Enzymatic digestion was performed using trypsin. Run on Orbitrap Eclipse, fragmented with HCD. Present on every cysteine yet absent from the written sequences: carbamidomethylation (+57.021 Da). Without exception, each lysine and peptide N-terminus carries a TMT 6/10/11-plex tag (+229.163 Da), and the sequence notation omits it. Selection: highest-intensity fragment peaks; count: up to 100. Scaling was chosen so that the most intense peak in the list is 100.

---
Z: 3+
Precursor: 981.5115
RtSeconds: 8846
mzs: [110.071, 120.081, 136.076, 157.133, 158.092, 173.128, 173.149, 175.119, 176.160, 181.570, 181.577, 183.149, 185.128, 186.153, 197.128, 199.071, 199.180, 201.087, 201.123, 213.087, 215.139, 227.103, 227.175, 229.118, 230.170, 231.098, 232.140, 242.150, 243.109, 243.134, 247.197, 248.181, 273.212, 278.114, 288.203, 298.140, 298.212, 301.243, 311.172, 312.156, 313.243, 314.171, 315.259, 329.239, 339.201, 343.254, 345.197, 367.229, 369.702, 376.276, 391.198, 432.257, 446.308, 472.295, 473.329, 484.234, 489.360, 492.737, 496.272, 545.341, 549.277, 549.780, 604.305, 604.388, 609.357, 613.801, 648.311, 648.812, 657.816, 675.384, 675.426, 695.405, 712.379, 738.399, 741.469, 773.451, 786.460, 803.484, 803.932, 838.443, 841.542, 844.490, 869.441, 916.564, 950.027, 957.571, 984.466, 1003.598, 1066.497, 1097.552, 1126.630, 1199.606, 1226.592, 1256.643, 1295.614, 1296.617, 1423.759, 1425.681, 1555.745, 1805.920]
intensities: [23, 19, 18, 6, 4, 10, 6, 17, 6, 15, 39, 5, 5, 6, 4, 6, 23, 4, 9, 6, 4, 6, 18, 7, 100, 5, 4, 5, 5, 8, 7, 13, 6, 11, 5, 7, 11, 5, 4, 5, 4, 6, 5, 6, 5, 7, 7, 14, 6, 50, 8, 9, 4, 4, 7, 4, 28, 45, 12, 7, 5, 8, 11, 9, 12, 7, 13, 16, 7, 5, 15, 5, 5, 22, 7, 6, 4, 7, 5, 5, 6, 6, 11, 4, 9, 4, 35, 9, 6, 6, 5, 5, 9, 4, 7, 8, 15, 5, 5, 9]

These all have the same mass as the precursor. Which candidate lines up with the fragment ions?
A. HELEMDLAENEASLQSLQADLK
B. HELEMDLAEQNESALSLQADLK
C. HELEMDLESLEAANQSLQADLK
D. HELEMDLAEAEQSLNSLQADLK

Option: C; peptide: HELEMDLESLEAANQSLQADLK. b and y ions matched: 17 for A, 18 for B, 20 for C and 17 for D.

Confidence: 0.99
Fragment matches: imm. H (110.071); cleaved tag (230.170); int. LEA (314.171); b1 (367.229); b4++ (369.702); y1 (376.276); y2 (489.360); b6++ (492.737); b2 (496.272); b7++ (549.277); y3 (604.388); b3 (609.357); b8++ (613.801); b9-H2O++ (648.311); b9-H2O++ isotope (648.812); y4 (675.426); b4 (738.399); y5-NH3 (786.460); y5 (803.484); b5 (869.441); y6 (916.564); b6 (984.466); y7 (1003.598); b7 (1097.552); b8 (1226.592); b9-H2O (1295.614); b9-H2O isotope (1296.617); b11 (1555.745)